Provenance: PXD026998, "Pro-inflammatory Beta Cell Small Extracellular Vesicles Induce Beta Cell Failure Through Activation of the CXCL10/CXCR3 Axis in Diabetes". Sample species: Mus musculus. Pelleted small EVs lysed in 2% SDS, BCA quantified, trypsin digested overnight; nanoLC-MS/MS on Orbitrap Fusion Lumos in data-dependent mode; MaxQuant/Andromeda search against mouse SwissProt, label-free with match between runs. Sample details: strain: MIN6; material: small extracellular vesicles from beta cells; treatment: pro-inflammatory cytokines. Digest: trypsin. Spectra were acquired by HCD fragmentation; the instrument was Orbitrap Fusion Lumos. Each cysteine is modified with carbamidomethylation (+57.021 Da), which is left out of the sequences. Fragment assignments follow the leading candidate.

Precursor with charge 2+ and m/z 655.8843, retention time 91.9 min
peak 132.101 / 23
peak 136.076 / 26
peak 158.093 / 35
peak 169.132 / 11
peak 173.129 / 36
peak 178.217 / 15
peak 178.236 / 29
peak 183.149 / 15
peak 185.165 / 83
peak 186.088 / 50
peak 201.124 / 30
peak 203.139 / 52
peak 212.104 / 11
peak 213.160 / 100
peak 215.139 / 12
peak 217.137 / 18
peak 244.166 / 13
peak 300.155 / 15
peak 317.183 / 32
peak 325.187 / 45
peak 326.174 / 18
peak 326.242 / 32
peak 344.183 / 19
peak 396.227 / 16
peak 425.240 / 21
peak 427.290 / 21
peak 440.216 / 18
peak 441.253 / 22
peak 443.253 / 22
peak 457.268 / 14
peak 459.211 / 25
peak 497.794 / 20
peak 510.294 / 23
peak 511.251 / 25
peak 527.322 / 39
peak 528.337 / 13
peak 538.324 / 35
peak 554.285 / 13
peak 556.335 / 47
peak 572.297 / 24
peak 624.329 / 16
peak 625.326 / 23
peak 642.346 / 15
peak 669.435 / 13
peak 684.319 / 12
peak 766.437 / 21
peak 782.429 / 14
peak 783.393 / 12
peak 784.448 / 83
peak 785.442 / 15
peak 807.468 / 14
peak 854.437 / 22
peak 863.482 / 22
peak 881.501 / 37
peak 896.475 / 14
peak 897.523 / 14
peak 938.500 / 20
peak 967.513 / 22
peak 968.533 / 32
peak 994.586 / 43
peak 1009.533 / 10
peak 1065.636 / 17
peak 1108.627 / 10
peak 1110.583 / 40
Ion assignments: y_1 = 132.101, y_2 = 203.139, y_3 = 317.183, y_5 = 527.322, y_6 = 642.346, b_2 = 213.160, b_3 = 326.242, b_4 = 427.290, b_5 = 556.335, b_7 = 784.448, b_8 = 881.501, b_9 = 994.586, b_10 = 1108.627, y_3-NH3 = 300.155, y_5-NH3 = 510.294, y_6-H2O = 624.329, y_6-NH3 = 625.326, y_9-H2O = 967.513, b_5-H2O = 538.324, b_7-H2O = 766.437, b_8-H2O = 863.482, a_2 = 185.165, a_5 = 528.337, int. NA-CO = 158.093, int. NA = 186.088, int. IT = 215.139, int. PIN = 325.187, int. IDP = 326.174, int. ITE = 344.183, int. PINA = 396.227, int. DPIN = 440.216, int. IITE = 457.268, int. TEID = 459.211
Potential peptides:
* VIITEIDPINAL	99%
Elemental formula: C60H103N13O19
Precursor mass error: +3.6 ppm
Explained intensity: 64%
Bond coverage: 10 of 11
Specificity: one end was not made by the enzyme